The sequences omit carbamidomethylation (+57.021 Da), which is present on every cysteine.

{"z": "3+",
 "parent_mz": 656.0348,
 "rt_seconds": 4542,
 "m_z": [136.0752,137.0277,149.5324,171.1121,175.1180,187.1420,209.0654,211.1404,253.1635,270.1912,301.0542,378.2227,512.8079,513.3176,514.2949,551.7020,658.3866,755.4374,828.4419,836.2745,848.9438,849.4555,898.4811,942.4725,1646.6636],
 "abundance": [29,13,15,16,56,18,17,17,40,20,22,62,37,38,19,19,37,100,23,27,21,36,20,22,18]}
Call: IRPMSLEDLLQREPIR, 0.90
Modified residues: none
Molecular formula: C85H148N26O25S
Cleavages seen: 4 of 15
Source protein: Putative polysaccharide biosynthesis protein EpsC (epsC, A0A0K2GFY8)
Neutral mass: 1965.083 Da
Order not shown by the fragments: I1-R2, P3-D8, L9-R12, E13-I15
Peak labels:
  175.12 y1
  514.29 y4
  512.81 y8²⁺
  848.94 y14²⁺
  270.19 b2
  942.47 b8
  253.16 b2-NH3

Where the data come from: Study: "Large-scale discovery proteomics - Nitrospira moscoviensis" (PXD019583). The sample was taken from Nitrospira moscoviensis. enzyme=trypsin. Acquired on Q Exactive.